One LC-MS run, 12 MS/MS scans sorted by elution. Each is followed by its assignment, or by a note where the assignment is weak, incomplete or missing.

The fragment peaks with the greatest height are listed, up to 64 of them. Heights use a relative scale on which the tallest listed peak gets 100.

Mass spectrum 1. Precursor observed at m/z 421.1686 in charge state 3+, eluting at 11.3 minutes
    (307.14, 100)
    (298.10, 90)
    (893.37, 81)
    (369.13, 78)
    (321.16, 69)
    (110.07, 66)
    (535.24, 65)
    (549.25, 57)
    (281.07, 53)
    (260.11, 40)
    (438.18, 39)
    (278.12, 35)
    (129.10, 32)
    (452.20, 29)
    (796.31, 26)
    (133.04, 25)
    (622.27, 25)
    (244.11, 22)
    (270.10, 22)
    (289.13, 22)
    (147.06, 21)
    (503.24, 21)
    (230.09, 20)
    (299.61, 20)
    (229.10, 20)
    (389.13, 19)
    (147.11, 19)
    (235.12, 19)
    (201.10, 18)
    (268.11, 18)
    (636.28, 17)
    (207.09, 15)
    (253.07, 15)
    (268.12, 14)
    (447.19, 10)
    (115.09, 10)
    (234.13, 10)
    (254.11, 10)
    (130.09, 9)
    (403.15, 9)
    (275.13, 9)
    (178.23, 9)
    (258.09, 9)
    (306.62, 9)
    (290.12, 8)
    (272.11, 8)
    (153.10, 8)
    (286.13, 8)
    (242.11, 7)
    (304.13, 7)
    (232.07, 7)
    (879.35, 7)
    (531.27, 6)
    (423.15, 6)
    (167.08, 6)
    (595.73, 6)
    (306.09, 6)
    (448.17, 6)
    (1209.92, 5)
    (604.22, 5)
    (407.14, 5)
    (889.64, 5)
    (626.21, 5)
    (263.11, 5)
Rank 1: AC(+57.02)HPC(+57.02)SPMC(+71.04)K 90%
Labelled peaks:
110.07	Imm-H
129.10	y1-H2O
130.09	y1-NH3
133.04	Imm-C(cam)
147.11	y1
232.07	b2
275.13	y4++
304.13	y2-NH3
321.16	y2
369.13	b3
403.15	int(PMC(+71.04))
438.18	y7-H2O++
447.19	y7++
452.20	y3
549.25	y4
595.73	y9++
626.21	b5
636.28	y5
796.31	y6
893.37	y7

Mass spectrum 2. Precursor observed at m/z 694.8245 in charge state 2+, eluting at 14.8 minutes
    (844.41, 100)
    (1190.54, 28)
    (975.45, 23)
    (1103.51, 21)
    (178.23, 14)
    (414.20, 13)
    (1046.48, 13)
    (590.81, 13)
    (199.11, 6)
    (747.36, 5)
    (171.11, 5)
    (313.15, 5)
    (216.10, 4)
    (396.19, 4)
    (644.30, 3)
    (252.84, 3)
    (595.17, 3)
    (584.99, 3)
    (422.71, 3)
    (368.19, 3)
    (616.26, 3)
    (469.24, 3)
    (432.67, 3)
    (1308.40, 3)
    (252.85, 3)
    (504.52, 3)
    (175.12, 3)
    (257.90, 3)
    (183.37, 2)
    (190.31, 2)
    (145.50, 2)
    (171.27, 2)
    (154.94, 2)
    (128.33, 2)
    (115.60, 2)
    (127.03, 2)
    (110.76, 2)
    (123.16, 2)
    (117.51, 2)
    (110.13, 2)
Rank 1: TPSGAMPNQAQMR 99%
Labelled peaks:
171.11	a2
175.12	y1
199.11	b2
216.10	int(SGA)
313.15	int(PSGA)
396.19	b5-H2O
414.20	b5
422.71	y7++
644.30	y12++
747.36	y6
844.41	y7
975.45	y8
1046.48	y9
1103.51	y10
1190.54	y11

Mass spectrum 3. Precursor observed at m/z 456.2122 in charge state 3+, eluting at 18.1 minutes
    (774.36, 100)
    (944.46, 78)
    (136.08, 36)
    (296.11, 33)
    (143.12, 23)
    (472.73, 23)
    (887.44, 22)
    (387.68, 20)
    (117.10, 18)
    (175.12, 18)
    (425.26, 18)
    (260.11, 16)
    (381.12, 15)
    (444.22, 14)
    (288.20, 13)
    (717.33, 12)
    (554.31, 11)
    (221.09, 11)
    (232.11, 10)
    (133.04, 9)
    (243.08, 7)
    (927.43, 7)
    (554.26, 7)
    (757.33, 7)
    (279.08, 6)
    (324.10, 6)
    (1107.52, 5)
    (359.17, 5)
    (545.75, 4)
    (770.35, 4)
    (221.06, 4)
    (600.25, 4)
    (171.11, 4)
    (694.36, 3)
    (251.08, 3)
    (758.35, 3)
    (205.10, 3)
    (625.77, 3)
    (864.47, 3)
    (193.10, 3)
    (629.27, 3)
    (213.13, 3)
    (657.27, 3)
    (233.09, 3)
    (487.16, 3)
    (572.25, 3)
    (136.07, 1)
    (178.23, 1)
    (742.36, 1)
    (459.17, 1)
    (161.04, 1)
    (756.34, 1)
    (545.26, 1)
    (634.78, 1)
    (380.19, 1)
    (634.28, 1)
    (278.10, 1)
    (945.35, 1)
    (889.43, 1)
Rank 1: VC(+57.02)YGLGM(+31.99)EHLR 90%
Labelled peaks:
133.04	Imm-C(cam)
136.08	Imm-Y
143.12	int(GL-CO)
171.11	int(GL)
175.12	y1
193.10	int(YG-CO)
213.13	y3++
221.06	int(GM(+31.99))
221.09	int(YG)
232.11	a2
260.11	b2
288.20	y2
296.11	int(C(+57.02)Y-CO)
324.10	int(C(+57.02)Y)
359.17	y5++
380.19	int(EHL)
381.12	int(C(+57.02)YG)
387.68	y6++
425.26	y3
444.22	y7++
472.73	y8++
487.16	int(GM(+31.99)EH)
545.26	y9-H2O++
545.75	y9-NH3++
554.26	y9++
554.31	y4
625.77	y10-NH3++
634.28	y10++
634.78	y10++ M+1
717.33	y5
756.34	y6-H2O
757.33	y6-NH3
774.36	y6
887.44	y7
927.43	y8-NH3
944.46	y8
1107.52	y9

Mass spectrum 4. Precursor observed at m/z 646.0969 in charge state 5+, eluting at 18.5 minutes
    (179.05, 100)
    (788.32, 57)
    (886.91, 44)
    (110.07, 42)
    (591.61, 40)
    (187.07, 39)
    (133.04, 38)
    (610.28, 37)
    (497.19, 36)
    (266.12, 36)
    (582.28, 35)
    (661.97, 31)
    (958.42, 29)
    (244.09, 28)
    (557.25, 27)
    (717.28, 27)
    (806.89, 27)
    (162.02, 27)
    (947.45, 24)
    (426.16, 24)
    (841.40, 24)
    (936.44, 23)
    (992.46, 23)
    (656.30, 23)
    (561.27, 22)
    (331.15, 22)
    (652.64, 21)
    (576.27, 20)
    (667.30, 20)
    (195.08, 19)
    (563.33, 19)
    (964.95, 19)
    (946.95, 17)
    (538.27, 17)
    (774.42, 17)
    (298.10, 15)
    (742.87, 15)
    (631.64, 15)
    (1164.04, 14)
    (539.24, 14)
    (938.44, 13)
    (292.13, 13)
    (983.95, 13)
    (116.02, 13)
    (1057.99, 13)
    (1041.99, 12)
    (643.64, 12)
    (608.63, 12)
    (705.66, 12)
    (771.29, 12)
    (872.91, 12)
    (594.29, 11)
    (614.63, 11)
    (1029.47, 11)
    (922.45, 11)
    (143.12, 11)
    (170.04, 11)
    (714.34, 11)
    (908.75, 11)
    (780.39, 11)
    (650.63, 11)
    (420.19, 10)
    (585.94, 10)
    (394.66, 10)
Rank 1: NPHQALLHTANRPEDEC(+57.02)VGEGLAC(+57.02)HQLC(+57.02) 90%
Labelled peaks:
110.07	Imm-H
133.04	Imm-C(cam)
179.05	y1
195.08	b2-NH3
244.09	int(GEG)
292.13	y2
331.15	b3-H2O
394.66	y6++
420.19	y3
426.16	int(C(+57.02)HQ)
497.19	int(AC(+57.02)HQ)
539.24	y4-H2O
557.25	y4
608.63	b16+++
661.97	b17+++
717.28	y5
771.29	y6-NH3
774.42	b7
788.32	y6
958.42	y8
983.95	b17-NH3++
992.46	b17++
1041.99	b18++

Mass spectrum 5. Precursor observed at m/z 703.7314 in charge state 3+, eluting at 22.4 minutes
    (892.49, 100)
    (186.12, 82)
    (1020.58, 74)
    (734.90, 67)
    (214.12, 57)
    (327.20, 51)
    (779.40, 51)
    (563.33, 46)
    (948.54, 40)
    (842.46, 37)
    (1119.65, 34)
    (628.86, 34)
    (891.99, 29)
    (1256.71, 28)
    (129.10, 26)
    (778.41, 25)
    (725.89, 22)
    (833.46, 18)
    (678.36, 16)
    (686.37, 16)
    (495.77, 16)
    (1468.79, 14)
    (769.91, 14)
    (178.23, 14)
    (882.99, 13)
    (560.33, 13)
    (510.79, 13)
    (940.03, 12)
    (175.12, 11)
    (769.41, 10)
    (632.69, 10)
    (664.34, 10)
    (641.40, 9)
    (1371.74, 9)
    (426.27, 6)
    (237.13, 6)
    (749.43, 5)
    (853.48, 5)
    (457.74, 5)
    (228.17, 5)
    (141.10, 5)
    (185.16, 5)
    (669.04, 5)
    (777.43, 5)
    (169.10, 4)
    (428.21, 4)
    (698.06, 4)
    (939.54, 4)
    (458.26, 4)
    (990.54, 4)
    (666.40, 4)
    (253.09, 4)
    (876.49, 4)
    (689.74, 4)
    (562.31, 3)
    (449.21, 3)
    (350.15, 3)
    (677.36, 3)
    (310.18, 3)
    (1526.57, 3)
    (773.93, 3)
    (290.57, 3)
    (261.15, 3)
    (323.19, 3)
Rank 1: NVLVKSPN(+0.98)HVKITDFGLAR 99%
Labelled peaks:
175.12	y1
186.12	a2
214.12	b2
228.17	int(VK)
237.13	int(HV)
253.09	int(N(+0.98)H)
310.18	b3-NH3
327.20	b3
350.15	int(PN(+0.98)H)
426.27	b4
428.21	int(KSPN(+0.98))
449.21	int(PN(+0.98)HV)
458.26	int(KITD)
495.77	b9++
510.79	y9++
560.33	y10++
563.33	y5
628.86	y11++
632.69	y17+++
641.40	b6
677.36	y12-H2O++
678.36	y6
686.37	y12++
698.06	parent-NH3+++
725.89	y13-H2O++
734.90	y13++
769.41	y14-H2O++
769.91	y14-H2O++ M+1
773.93	b14++
778.41	y14++
779.40	y7
833.46	y15-H2O++
842.46	y15++
853.48	b8
882.99	y16-H2O++
891.99	y16++
892.49	y8
940.03	y17-NH3++
948.54	y17++
990.54	b9
1020.58	y9
1119.65	y10
1256.71	y11
1371.74	y12
1468.79	y13

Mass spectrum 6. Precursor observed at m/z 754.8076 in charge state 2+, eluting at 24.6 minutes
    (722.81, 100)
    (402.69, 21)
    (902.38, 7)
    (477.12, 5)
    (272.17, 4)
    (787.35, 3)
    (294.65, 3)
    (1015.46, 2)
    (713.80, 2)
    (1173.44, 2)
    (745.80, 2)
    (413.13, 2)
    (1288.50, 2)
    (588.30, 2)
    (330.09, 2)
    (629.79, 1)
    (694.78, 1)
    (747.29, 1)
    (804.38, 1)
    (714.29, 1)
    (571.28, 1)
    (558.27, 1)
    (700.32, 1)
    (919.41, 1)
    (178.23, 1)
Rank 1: C(+39.99)WM(+15.99)IDSEC(+57.02)RPR 70%
Labelled peaks:
272.17	y2
330.09	b2
402.69	y6++
413.13	b3-CH4SO
477.12	b3
571.28	y4-NH3
588.30	y4
700.32	y5-NH3
722.81	parent-CH4SO++
745.80	parent-H2O++
787.35	y6-NH3
804.38	y6
902.38	y7-NH3
919.41	y7
1015.46	y8-NH3
1173.44	b9-CH4SO

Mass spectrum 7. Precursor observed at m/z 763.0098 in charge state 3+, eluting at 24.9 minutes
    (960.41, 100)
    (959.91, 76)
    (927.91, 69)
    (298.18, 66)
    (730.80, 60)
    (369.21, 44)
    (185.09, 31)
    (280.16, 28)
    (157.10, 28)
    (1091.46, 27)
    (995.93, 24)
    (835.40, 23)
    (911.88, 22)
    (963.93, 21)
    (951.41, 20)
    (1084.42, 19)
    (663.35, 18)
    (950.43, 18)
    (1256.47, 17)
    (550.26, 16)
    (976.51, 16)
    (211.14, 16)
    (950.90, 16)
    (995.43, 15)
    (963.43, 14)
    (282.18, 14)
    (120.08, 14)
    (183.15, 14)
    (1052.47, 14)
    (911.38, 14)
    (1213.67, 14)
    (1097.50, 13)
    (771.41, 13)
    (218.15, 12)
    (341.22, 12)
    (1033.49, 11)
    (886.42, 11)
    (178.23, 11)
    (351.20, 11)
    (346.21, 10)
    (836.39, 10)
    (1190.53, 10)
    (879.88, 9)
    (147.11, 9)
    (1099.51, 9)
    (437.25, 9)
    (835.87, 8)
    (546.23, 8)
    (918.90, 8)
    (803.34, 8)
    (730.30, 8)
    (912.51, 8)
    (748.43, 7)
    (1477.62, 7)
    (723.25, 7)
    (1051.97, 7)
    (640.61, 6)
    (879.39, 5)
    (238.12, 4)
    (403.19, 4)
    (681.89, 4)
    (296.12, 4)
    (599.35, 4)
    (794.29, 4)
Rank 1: SPLAPSEGAGSDVFDGDLGM(+15.99)GAAK plus a sodium ion in place of a proton (+21.982 Da), site not determined 90%
Labelled peaks:
120.08	Imm-F
147.11	y1
157.10	a2
183.15	int(PL-CO)
185.09	b2
211.14	int(PL)
218.15	y2
280.16	b3-H2O
282.18	int(PLA)
298.18	b3
341.22	a4
346.21	y4
351.20	b4-H2O
369.21	b4
550.26	y6
599.35	y7-CH4SO
663.35	y7
730.80	y15-NH3++
803.34	y17++
835.40	y9
886.42	y10-CH4SO
911.38	y19++
911.88	y19++ M+1
927.91	y20-CH4SO++
950.43	y10
950.90	y20-H2O++
951.41	y20-H2O++ M+1
959.91	y20++
960.41	y20++ M+1
963.43	y21-CH4SO++
963.93	y21-CH4SO++ M+1
995.43	y21++
995.93	y21++ M+1
1033.49	y11-CH4SO
1051.97	y22++
1052.47	y22++ M+1
1091.46	b12
1097.50	y11
1190.53	b13
1477.62	y15

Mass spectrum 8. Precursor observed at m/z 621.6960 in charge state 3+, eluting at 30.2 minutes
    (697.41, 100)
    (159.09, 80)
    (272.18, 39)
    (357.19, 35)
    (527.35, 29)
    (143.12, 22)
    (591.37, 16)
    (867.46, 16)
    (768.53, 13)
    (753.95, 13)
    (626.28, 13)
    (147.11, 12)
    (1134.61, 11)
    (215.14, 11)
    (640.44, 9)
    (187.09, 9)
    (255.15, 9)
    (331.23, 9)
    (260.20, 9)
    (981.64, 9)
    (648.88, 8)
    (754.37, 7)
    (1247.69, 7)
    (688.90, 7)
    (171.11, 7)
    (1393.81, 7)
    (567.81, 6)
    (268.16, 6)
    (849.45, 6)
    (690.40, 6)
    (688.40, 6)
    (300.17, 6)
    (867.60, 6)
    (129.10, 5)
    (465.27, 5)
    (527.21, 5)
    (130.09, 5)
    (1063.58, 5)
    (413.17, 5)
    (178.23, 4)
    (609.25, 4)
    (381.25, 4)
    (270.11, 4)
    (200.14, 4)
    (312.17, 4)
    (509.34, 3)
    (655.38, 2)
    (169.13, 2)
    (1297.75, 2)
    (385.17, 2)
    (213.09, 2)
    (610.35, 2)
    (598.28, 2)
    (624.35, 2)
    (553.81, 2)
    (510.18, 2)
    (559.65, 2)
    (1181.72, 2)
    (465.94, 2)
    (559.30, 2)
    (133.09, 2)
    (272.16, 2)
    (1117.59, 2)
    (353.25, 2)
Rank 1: GIWIPDGE(+14.02)NVKIPVAIK 90%
Labelled peaks:
129.10	y1-H2O
130.09	y1-NH3
143.12	a2
147.11	y1
159.09	Imm-W
171.11	b2
213.09	int(PD)
260.20	y2
268.16	int(PVA)
270.11	int(PDG)
272.18	int(IW-CO)
300.17	int(IW)
331.23	y3
357.19	b3
381.25	int(IPVA)
413.17	int(PDGE(+14.02))
527.21	int(PDGE(+14.02)N)
527.35	y5
591.37	y11++
626.28	int(PDGE(+14.02)NV)
640.44	y6
648.88	y12++
688.40	y13-H2O++
688.90	y13-NH3++
697.41	y13++
753.95	y14++
768.53	y7
867.60	y8
981.64	y9
1181.72	y11
1393.81	y13

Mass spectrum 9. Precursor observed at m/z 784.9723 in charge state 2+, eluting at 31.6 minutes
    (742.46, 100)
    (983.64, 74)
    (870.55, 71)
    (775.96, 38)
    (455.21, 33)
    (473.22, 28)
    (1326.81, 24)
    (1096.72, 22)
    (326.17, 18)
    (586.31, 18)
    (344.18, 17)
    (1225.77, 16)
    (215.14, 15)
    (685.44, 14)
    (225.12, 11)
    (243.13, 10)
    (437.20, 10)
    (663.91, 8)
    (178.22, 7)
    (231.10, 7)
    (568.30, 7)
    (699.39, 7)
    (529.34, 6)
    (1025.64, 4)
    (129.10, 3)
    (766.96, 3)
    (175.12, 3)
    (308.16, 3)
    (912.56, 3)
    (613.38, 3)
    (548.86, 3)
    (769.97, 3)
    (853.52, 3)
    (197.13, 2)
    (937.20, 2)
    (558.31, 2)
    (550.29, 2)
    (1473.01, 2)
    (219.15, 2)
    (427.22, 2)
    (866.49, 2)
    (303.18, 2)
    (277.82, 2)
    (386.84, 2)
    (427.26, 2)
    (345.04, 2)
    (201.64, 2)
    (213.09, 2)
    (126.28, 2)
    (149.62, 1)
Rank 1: (+42.01)-SLTEILKGGVLIQR 85%
Labelled peaks:
175.12	y1
213.09	int(TE-H2O)
215.14	a2
225.12	b2-H2O
231.10	int(TE)
243.13	b2
303.18	y2
326.17	b3-H2O
344.18	b3
427.26	y8-NH3++
455.21	b4-H2O
473.22	b4
529.34	y4
548.86	y10++
558.31	a5
568.30	b5-H2O
586.31	b5
613.38	y11++
663.91	y12++
685.44	y6
699.39	b6
742.46	y7
775.96	parent-H2O++
853.52	y8-NH3
866.49	b8-H2O
870.55	y8
983.64	y9
1096.72	y10
1225.77	y11
1326.81	y12

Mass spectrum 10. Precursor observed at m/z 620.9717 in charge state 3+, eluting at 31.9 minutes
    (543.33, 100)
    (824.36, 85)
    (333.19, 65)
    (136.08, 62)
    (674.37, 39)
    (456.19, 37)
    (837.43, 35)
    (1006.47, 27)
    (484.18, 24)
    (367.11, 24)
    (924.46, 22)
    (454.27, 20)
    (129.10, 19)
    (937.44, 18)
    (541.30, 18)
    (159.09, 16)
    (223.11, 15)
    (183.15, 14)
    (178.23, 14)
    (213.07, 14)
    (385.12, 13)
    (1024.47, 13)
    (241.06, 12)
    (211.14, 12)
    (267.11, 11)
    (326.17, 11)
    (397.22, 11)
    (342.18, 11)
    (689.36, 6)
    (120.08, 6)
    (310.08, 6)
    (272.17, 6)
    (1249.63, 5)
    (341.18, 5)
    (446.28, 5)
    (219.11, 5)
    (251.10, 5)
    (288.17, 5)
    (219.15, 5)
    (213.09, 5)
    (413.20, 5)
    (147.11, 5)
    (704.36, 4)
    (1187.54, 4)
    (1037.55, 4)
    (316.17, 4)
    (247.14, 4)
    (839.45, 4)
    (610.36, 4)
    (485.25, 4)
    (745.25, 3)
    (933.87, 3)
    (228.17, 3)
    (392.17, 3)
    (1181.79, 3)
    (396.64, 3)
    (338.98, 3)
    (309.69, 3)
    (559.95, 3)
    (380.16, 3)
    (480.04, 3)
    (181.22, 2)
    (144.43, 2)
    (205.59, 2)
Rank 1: C(+39.99)PSGVKPDLSYMPIWK 75%
Labelled peaks:
129.10	y1-H2O
136.08	Imm-Y
147.11	y1
159.09	Imm-W
183.15	int(PI-CO)
211.14	int(PI)
213.07	a2
213.09	int(PD)
223.11	int(SY-CO)
228.17	int(VK)
241.06	b2
251.10	int(SY)
272.17	y4++
310.08	b3-H2O
316.17	y2-NH3
326.17	int(PDL)
333.19	y2
341.18	int(KPD)
342.18	int(MPI)
367.11	b4-H2O
385.12	b4
392.17	int(YMP)
397.22	int(PIW)
413.20	int(PDLS)
446.28	y3
454.27	int(KPDL)
456.19	a5
484.18	b5
543.33	y4
674.37	y5
689.36	y11++
824.36	b8
837.43	y6
924.46	y7
937.44	b9
1006.47	b10-H2O
1024.47	b10
1037.55	y8
1187.54	b11
1249.63	y10

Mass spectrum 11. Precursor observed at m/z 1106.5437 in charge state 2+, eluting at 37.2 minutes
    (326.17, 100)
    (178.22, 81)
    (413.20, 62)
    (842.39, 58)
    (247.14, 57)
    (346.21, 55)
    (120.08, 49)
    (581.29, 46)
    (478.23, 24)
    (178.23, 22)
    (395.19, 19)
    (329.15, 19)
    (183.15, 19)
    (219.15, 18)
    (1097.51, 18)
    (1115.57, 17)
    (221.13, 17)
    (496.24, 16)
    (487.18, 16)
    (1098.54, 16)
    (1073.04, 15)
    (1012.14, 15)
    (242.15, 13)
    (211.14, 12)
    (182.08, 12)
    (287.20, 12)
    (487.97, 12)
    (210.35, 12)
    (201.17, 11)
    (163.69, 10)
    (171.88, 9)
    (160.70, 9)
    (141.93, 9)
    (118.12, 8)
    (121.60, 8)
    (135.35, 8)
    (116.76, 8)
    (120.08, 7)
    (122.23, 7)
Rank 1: FVVIQNEDLGPASPLDSTFY 90%
Labelled peaks:
120.08	Imm-F
182.08	y1
219.15	a2
247.14	b2
326.17	int(PLD)
329.15	y2
346.21	b3
413.20	int(SPLD)
487.18	int(QNED)
581.29	int(PASPLD)
842.39	y7
1097.51	y10
1098.54	b10-NH3
1115.57	b10

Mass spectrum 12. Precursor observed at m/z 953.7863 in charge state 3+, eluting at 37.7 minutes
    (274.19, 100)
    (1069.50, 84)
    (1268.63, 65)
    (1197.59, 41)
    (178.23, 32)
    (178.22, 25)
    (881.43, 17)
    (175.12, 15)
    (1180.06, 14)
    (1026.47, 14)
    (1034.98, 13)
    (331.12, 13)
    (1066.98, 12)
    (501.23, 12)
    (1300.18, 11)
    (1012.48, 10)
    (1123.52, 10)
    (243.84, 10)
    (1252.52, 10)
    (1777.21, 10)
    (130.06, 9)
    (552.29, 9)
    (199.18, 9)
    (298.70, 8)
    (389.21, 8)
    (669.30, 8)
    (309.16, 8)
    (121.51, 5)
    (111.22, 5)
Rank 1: LGSQDLLNW(+31.99)C(+57.02)MQIAKGMSYLEDVR 20% / LGSQDLLNWC(+57.02)M(+31.99)QIAKGMSYLEDVR 15%
Too few site-determining ions to place the modification firmly.
Labelled peaks (top candidate):
175.12	y1
274.19	y2
331.12	int(SQD)
389.21	y3
501.23	b5
881.43	y7
1012.48	y8
1066.98	y17++
1069.50	y9
1123.52	y18++
1180.06	y19++
1197.59	y10
1268.63	y11

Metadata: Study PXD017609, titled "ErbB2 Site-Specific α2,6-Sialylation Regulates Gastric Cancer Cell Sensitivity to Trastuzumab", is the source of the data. Taxonomy: Homo sapiens. Sample conditions: material: ErbB2 immunoprecipitate, gel band. Proteolytic enzyme: trypsin. Spectra were acquired by HCD fragmentation; the instrument was Orbitrap Fusion.